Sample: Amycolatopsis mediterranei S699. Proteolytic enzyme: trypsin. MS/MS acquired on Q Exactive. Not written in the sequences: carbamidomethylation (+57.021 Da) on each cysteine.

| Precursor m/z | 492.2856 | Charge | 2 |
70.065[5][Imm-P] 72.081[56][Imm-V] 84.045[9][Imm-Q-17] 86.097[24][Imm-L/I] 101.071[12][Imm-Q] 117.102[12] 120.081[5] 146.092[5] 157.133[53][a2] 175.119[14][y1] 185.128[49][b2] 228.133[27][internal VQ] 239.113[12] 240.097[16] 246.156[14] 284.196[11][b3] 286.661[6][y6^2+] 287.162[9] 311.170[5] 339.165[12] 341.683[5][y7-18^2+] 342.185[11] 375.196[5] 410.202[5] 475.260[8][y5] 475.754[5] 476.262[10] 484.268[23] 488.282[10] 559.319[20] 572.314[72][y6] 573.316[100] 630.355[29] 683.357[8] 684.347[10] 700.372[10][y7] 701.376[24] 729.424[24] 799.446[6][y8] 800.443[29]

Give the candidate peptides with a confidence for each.
#1 AIVQPGGSVR (confidence 99%)

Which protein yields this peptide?
Bifunctional purine biosynthesis protein PurH (purH, A0A9R0NRI4), residues 488 to 497.